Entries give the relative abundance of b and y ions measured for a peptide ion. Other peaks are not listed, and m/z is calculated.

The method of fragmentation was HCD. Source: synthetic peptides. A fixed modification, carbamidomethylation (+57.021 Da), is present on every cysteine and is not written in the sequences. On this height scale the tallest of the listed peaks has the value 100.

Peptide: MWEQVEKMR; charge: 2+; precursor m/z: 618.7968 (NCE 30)
919.467(100)(y7)  318.127(42)(b2)
790.424(36)(y6)  553.277(33)(y8++)
563.297(26)(y4)  662.365(26)(y5)
1105.546(22)(y8)  175.119(19)(y1)
460.237(16)(y7++)  434.254(12)(y3)
306.159(5)(y2)  447.170(4)(b3)
575.228(3)(b4)

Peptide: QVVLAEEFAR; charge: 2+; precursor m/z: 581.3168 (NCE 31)
934.499(100)(y8)  722.347(94)(y6)
835.431(71)(y7)  651.310(43)(y5)
228.134(35)(b2)  522.267(18)(y4)
327.203(17)(b3)  175.119(12)(y1)
393.224(11)(y3)  246.156(5)(y2)
418.219(5)(y7++)  1033.568(5)(y9)
440.287(3)(b4)  916.477(1)(b8)

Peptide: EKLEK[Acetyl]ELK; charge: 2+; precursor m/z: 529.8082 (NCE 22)
801.472(100)(y6)  799.420(86)(b6)
260.197(82)(y2)  912.504(51)(b7)
147.113(30)(y1)  559.345(30)(y4)
500.271(21)(b4)  688.388(18)(y5)
371.229(12)(b3)  670.377(7)(b5)
258.145(6)(b2)  389.239(5)(y3)

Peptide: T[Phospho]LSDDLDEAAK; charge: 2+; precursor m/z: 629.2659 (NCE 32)
963.427(100)(y9)  761.368(81)(y7)
646.341(73)(y6)  147.113(71)(y1)
533.257(62)(y5)  418.230(56)(y4)
218.150(51)(y2)  289.187(42)(y3)
876.395(42)(y8)  295.105(14)(b2)
1076.511(14)(y10)  381.187(4)(y7++)

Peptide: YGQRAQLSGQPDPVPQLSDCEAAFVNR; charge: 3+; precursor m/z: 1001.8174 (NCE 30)
753.854(100)(y13++)  1506.701(70)(y13)
1089.544(60)(b10)  1497.745(44)(b14)
1301.623(42)(b12)  1168.505(38)(y10)
1281.589(27)(y11)  966.446(19)(y8)
817.432(14)(b7)  1081.473(14)(y9)
535.299(12)(y4)  545.275(12)(b10++)
677.373(12)(y6)  388.230(10)(y3)
651.315(10)(b12++)  699.842(10)(b13++)
704.347(10)(b6)  606.336(9)(y5)
904.464(9)(b8)  289.162(8)(y2)
957.954(8)(y17++)  961.485(8)(b9)
749.376(7)(b14++)  806.416(6)(y7)
851.914(5)(y15++)  175.119(4)(y1)
1409.648(4)(y12)  1702.822(4)(y15)
505.252(3)(b4)  576.289(3)(b5)
481.246(2)(b9++)

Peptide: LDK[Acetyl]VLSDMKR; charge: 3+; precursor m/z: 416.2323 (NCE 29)
749.397(100)(y6)  636.313(75)(y5)
848.466(61)(y7)  567.303(46)(y9++)
399.224(38)(b3)  175.119(36)(y1)
217.631(28)(y3++)  549.281(24)(y4)
434.254(22)(y3)  509.789(22)(y8++)
498.292(17)(b4)  303.214(16)(y2)
375.202(15)(y6++)  424.737(11)(y7++)
318.660(10)(y5++)  229.118(5)(b2)

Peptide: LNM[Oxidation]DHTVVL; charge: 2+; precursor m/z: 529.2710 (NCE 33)
827.372(100)(b7)  132.102(72)(y1)
231.170(63)(y2)  728.303(58)(b6)
364.655(55)(b6++)  926.440(32)(b8)
228.134(19)(b2)  627.255(19)(b5)
414.189(15)(b7++)  944.451(14)(y8)
830.408(12)(y7)  314.131(10)(b5++)

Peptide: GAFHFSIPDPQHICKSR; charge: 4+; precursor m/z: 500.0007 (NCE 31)
513.269(100)(y8++)  619.309(41)(y10++)
413.208(24)(y10+++)  647.294(24)(b6)
800.420(16)(y6)  570.783(13)(y9++)
550.277(11)(y4)  400.713(10)(y6++)
663.361(9)(y5)  760.378(7)(b7)
560.262(6)(b5)  175.119(4)(y1)
342.515(4)(y8+++)  1025.531(4)(y8)
262.151(3)(y2)  390.246(3)(y3)
129.066(2)(b2)  464.743(2)(y7++)
928.478(2)(y7)

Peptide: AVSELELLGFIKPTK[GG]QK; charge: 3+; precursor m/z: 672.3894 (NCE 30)
923.028(100)(y15++)  715.410(58)(y5)
814.990(51)(y13++)  171.113(45)(b2)
758.448(41)(y12++)  1160.679(35)(y9)
693.927(32)(y11++)  580.843(23)(y9++)
843.505(23)(y6)  637.385(22)(y10++)
879.512(16)(y14++)  956.589(16)(y7)
1273.763(13)(y10)  258.145(11)(b3)
1103.657(9)(y8)  147.113(7)(y1)
742.398(6)(b7)  275.171(5)(y2)
517.309(5)(y3)  749.929(5)(b14++)
387.187(4)(b4)  422.256(4)(y6++)
870.998(4)(b15++)  552.332(3)(y8++)
618.357(3)(y4)  629.314(3)(b6)
358.208(2)(y5++)  500.271(2)(b5)
972.562(2)(y16++)  478.798(1)(y7++)
855.482(1)(b8)

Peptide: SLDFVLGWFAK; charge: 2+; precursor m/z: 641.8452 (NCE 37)
316.150(100)(b3)  201.123(77)(b2)
365.218(69)(y3)  608.319(58)(y5)
721.403(51)(y6)  218.150(42)(y2)
147.113(24)(y1)  551.298(22)(y4)
820.472(21)(y7)  1082.567(15)(y9)
967.540(10)(y8)  463.219(9)(b4)
562.287(3)(b5)

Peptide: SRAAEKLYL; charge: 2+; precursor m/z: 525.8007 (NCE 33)
643.352(100)(b6)  295.165(83)(y2)
756.436(76)(b7)  378.722(68)(b7++)
460.253(64)(b8++)  515.257(44)(b5)
386.215(9)(b4)  132.102(6)(y1)
244.140(6)(b2)  322.180(6)(b6++)
919.500(3)(b8)  315.178(2)(b3)
536.344(2)(y4)  408.249(1)(y3)

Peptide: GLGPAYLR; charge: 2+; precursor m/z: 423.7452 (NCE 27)
676.378(100)(y6)  310.182(60)(y5++)
522.303(46)(y4)  338.692(32)(y6++)
619.356(29)(y5)  171.113(25)(b2)
451.266(22)(y3)  228.134(7)(b3)
288.203(7)(y2)  175.119(6)(y1)